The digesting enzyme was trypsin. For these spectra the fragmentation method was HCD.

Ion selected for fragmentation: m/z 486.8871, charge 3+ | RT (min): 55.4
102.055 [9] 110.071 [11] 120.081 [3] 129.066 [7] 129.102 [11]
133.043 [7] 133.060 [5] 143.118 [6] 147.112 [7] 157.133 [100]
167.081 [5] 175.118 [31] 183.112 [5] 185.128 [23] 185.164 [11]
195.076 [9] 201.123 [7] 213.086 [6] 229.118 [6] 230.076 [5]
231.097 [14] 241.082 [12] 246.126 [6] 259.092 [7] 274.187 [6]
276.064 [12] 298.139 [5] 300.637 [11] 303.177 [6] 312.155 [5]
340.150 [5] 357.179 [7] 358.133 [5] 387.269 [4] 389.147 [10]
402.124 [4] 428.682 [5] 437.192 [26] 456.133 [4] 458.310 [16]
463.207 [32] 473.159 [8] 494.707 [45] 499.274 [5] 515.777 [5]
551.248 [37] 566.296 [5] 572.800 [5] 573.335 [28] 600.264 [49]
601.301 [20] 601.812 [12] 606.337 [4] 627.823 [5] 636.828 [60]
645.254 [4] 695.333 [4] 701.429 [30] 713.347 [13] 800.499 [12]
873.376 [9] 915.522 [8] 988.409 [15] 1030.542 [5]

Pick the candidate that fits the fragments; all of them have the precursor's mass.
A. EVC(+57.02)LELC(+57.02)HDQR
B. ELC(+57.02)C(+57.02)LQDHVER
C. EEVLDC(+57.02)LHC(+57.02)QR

Choose C, EEVLDC(+57.02)LHC(+57.02)QR.

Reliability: 99%
Fragment assignments: 175.118 -> y1, 303.177 -> y2, 463.207 -> y3, 600.264 -> y4, 300.637 -> y4 2+, 713.347 -> y5, 357.179 -> y5 2+, 873.376 -> y6, 437.192 -> y6 2+, 988.409 -> y7, 494.707 -> y7 2+, 551.248 -> y8 2+, 259.092 -> b2, 428.682 -> y6-NH3 2+, 241.082 -> b2-H2O, 340.150 -> b3-H2O, 102.055 -> a1, 231.097 -> a2, 389.147 -> int. LDC(+57.02), 110.071 -> imm(H), 133.043 -> imm(C(cam))